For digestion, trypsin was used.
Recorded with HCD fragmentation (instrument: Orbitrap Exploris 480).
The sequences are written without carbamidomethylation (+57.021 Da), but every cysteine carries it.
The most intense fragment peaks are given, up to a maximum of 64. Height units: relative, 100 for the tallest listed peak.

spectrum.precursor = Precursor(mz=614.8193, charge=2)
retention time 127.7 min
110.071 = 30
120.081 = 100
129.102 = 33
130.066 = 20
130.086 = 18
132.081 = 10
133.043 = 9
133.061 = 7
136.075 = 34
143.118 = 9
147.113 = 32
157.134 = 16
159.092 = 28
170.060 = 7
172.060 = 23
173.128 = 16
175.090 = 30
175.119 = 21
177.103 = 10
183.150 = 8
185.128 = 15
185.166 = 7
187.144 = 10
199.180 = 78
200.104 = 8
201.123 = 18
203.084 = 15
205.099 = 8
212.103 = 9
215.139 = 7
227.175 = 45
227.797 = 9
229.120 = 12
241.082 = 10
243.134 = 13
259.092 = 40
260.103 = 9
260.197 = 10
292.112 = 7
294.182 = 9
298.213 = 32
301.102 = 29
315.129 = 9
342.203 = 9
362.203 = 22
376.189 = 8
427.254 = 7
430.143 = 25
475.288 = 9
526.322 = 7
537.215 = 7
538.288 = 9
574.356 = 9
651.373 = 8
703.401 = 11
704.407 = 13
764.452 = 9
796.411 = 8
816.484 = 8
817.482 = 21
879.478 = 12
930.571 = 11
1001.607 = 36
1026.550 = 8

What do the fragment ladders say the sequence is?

The uncharged mass of the precursor at m/z 614.8193 (2+) is 1227.624 Da.

The y ladder begins at 19.018 (water plus a proton) and is read from the C-terminus:
y1 147.113: +128.095 = K
y2 260.197: +113.084 = L/I
y4 538.288: +278.091 = possibly D + Y, or F + M, or M + M(+15.99) (order not shown)
y5 651.373: +113.085 = L/I
y6 764.452: +113.079 = L/I
y7 879.478: +115.026 = D
y8 1026.550: +147.072 = F
Beyond the last y ion, up to the whole peptide (MH+): 202.08 = possibly A + M, or T + T (order not shown)

Partial sequence: <202.08>FDLL<278.091>LK. Mass does not tell L from I, so L stands for either.

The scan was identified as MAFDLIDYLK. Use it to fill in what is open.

MA accounts for the 202.08 gap (calc. 202.078).
DY accounts for the 278.091 gap (calc. 278.090).
Calculated mass 1227.621 Da; observed 1227.624 Da.

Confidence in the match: 0.99
Fragment assignments: imm. F = 120.081, y1-H2O = 129.102, y1-NH3 = 130.086, imm. Y = 136.075, y1 = 147.113, a2 = 175.090, b2 = 203.084, y2 = 260.197, DLI internal = 342.203, FDL internal = 376.189, y4 = 538.288, y5 = 651.373, y6 = 764.452, y7 = 879.478, y8 = 1026.550
Likely co-fragmented peptide: LIALLEVLSQK/2 at m/z 613.89, with b2 = 227.175, b3 = 298.213, y3 = 362.203, y4 = 475.288, y5 = 574.356, y6 = 703.401, y7 = 816.484